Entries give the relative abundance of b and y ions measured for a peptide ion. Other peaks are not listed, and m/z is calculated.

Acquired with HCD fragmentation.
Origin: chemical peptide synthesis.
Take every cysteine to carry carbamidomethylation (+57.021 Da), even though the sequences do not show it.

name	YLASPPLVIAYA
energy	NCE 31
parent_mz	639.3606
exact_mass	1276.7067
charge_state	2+
质荷比	相对强度	归属
841.482	999	b8
253.118	671	y2
742.413	327	b7
277.155	302	b2
843.497	185	y8
1025.603	180	b10
954.566	174	b9
348.192	70	b3
324.155	50	y3

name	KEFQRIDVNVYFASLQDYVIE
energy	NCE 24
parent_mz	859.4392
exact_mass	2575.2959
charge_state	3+
质荷比	相对强度	归属
1158.587	999	b19^2
1027.521	869	b17^2
261.145	789	y2
1109.052	603	b18^2
148.060	430	y1
805.920	196	b13^2
1215.129	190	b20^2
849.436	181	b14^2
905.978	171	b15^2
970.007	156	b16^2
770.401	149	b12^2
615.336	145	b10^2
696.867	144	b11^2
766.362	64	y6
360.213	52	y3

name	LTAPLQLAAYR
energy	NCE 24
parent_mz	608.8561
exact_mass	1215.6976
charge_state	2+
质荷比	相对强度	归属
466.272	999	y8^2
501.790	766	y9^2
931.536	386	y8
215.139	179	b2
1002.573	133	y9
593.341	117	y5
721.399	108	y6
480.257	101	y4
552.314	81	y10^2
409.219	61	y3
175.119	56	y1
834.483	45	y7
338.182	31	y2
286.176	26	b3
1103.621	26	y10
383.229	22	b4
624.372	21	b6

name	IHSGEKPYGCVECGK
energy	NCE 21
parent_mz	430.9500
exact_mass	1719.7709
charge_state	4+
质荷比	相对强度	归属
565.258	999	b10^2
493.208	551	y4
364.165	352	y3
485.243	223	b9^2
614.793	203	b11^2
592.276	167	y5
251.150	150	b2
204.134	66	y2
296.642	62	y5^2
524.246	49	b5
377.175	41	b10^3
147.113	35	y1
599.273	35	y10^2
679.314	28	b12^2

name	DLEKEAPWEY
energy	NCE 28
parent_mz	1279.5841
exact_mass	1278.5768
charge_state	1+
质荷比	相对强度	归属
686.336	999	b6
1098.510	509	b9
594.256	358	y4
615.298	270	b5
665.293	230	y5
922.430	106	y7
969.468	92	b8
358.161	77	b3
486.256	59	b4
783.388	50	b7
1164.557	46	y9
229.118	45	b2
1051.473	42	y8
497.203	35	y3